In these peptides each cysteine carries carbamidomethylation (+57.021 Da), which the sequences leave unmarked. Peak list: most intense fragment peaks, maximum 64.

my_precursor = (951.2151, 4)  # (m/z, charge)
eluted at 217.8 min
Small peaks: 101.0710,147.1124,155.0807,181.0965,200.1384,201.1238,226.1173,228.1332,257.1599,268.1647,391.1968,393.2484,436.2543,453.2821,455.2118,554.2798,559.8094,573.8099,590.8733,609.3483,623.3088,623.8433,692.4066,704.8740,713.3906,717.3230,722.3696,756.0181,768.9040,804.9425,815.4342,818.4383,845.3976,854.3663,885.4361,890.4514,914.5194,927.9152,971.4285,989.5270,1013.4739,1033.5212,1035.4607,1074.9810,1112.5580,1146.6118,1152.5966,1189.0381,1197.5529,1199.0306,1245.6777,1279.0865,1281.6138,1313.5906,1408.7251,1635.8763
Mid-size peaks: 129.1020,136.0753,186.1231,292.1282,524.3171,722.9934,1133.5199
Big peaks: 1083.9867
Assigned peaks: {"101.0710": "a2", "129.1020": "y1-H2O", "136.0753": "imm(Y)", "147.1124": "y1", "155.0807": "internal-PG", "186.1231": "internal-GK", "200.1384": "internal-QV-CO", "226.1173": "internal-PQ", "228.1332": "internal-QV", "257.1599": "b3", "268.1647": "internal-PGL", "292.1282": "internal-YQ", "391.1968": "internal-VYQ", "393.2484": "y3", "436.2543": "internal-PGLPA", "455.2118": "internal-PDEL", "524.3171": "b6", "554.2798": "internal-PDELV", "573.8099": "b12²⁺", "692.4066": "b8", "704.8740": "b14²⁺", "722.9934": "y20³⁺", "756.0181": "y21³⁺", "768.9040": "b15²⁺", "818.4383": "b16²⁺", "854.3663": "y7", "927.9152": "y17²⁺", "971.4285": "y18²⁺", "1033.5212": "b11", "1035.4607": "y19²⁺", "1074.9810": "y20-H2O²⁺", "1083.9867": "y20²⁺", "1133.5199": "y21²⁺", "1146.6118": "b12", "1189.0381": "y22-NH3²⁺", "1197.5529": "y22²⁺", "1245.6777": "b13", "1279.0865": "y23²⁺", "1635.8763": "b16"}
Rank 1: AGKPGLPAPDELVYQVPQSTQEVSGAGRDGECDVFK (prob. 90%)
Mods: only the fixed ones
Molecular formula: C164H257N45O57S
Theoretical neutral mass: 3800.8316 Da
Bond coverage: 15 of 35
Organism: Homo sapiens
Measured neutral mass: 3800.831 Da

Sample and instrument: Sample species: Homo sapiens. The sample: material: primary fallopian tube epithelial cells. The proteins were cleaved with trypsin. The method of fragmentation was HCD.